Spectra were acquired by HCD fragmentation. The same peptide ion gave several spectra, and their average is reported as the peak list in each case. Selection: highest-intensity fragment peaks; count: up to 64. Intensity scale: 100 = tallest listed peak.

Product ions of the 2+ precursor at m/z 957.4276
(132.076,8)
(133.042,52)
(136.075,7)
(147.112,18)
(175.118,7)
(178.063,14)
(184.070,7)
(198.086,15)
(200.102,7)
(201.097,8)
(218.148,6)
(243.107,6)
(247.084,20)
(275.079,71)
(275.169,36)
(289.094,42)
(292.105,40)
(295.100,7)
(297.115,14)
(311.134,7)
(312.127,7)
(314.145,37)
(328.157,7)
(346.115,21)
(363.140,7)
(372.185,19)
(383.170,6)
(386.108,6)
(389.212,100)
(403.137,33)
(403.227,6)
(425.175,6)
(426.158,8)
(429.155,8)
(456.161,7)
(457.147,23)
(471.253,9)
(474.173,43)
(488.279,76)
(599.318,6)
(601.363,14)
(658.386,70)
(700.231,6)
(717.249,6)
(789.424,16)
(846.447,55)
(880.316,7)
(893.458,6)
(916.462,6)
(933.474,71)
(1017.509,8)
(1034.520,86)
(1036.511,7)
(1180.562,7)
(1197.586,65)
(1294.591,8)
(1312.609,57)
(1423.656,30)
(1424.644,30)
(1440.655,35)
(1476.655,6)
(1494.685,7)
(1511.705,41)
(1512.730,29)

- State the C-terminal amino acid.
  Lysine, written K.

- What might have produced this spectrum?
  - GGC[+57.0215]QAQDYTSGMGIVNGAK - confident

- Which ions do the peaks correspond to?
  133.042 (C(cam) immonium); 136.075 (Y immonium); 147.112 (y1); 200.102 (QA internal); 218.148 (y2); 243.107 (NGA internal); 247.084 (a3); 275.079 (b3); 275.169 (y3); 289.094 (C[+57.0215]Q internal); 328.157 (QAQ internal); 346.115 (GC[+57.0215]Q internal); 372.185 (y4-NH3); 386.108 (b4-NH3); 389.212 (y4); 403.137 (b4); 456.161 (b5-H2O); 457.147 (b5-NH3); 471.253 (y5-NH3); 474.173 (b5); 488.279 (y5); 601.363 (y6); 658.386 (y7); 700.231 (b7-NH3); 789.424 (y8); 846.447 (y9); 880.316 (b8); 933.474 (y10); 1034.520 (y11); 1180.562 (y12-NH3); 1197.586 (y12); 1294.591 (y13-H2O); 1312.609 (y13); 1440.655 (y14); 1494.685 (y15-NH3); 1511.705 (y15); 1512.730 (y15 13C)

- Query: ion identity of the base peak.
  m/z 389.212, ion y4, the last 4 residues (NGAK), charge 1+.

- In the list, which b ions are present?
  b3, b4, b5 and b8.